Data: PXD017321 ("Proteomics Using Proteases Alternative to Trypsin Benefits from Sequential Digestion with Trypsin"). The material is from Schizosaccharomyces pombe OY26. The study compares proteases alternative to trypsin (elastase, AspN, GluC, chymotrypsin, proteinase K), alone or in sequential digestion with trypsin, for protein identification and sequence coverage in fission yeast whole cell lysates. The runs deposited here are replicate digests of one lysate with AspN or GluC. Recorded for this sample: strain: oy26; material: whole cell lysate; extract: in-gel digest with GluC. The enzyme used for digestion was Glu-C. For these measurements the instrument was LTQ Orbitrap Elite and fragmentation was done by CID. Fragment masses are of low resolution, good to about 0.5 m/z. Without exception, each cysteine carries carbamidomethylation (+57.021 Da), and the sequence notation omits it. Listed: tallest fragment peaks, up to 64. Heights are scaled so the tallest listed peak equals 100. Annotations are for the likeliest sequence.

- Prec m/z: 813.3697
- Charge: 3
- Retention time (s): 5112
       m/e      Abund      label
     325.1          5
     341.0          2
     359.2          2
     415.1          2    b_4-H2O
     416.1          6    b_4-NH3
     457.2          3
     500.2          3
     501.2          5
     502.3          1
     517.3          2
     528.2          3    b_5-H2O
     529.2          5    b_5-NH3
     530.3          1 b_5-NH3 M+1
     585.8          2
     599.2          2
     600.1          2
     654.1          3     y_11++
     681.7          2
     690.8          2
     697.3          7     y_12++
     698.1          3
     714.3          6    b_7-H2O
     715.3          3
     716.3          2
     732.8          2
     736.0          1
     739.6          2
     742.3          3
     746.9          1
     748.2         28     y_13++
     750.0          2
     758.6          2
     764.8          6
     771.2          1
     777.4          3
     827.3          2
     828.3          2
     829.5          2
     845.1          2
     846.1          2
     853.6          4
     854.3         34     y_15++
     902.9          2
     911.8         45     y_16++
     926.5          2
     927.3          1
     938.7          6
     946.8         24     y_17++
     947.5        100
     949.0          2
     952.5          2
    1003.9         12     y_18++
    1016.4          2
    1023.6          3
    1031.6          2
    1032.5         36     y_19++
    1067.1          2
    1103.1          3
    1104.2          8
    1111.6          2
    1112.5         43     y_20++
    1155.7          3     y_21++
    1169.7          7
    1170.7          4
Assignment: QSCGIADLVTSCLGGRNNRCAE
P(correct): 99%
Modifications: only the fixed ones; Elemental formula: C94H160N34O36S3; Theoretical neutral mass: 2437.0897 Da; Precursor error: -1.0 ppm; Source protein: Glycerol-3-phosphate dehydrogenase [NAD(+)] 1 (gpd1, P21696); Location: 281-302; Precursor neutral mass: 2437.087 Da; Residues whose order the peaks leave open: L8-V9, C12-E22